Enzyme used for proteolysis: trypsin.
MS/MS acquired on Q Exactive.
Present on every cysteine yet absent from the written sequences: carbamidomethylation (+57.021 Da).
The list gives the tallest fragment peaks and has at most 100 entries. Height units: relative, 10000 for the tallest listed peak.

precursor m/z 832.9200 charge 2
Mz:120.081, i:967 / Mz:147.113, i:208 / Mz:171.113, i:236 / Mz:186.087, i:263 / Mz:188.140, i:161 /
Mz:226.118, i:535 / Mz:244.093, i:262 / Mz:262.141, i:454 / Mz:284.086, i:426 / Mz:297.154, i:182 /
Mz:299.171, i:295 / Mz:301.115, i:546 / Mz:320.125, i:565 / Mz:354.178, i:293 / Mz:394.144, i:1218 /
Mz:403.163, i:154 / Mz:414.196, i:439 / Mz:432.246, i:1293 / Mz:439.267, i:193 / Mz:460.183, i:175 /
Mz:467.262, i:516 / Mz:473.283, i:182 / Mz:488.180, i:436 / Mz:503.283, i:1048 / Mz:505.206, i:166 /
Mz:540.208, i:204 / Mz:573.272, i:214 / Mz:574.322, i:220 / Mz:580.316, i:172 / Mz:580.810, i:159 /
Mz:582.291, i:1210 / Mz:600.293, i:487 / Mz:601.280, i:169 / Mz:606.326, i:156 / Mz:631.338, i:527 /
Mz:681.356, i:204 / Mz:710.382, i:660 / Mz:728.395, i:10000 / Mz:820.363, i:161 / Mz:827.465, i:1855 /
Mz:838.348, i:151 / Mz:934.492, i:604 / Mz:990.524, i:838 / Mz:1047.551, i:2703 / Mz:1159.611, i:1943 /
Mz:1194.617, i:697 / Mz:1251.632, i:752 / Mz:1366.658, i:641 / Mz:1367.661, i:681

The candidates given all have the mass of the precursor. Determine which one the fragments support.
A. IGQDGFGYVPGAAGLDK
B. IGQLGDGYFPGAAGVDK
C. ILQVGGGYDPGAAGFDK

Option A. Matches (b and y ions) = 16 for A, 5 for B and 2 for C.

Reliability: very strong
Explained peaks: imm F 120.081; y1 147.113; b2 171.113; internal GQ 186.087; internal PGA 226.118; internal QD 244.093; y2 262.141; internal PGAA 297.154; b3 299.171; internal GQD 301.115; internal DGF 320.125; internal PGAAG 354.178; b4 414.196; y4 432.246; internal PGAAGL 467.262; y5 503.283; y6 574.322; y7 631.338; y8-18 710.382; y8 728.395; b8-18 820.363; y9 827.465; y10 990.524; y11 1047.551; y12 1194.617; y13 1251.632; y14 1366.658; y14 M+1 1367.661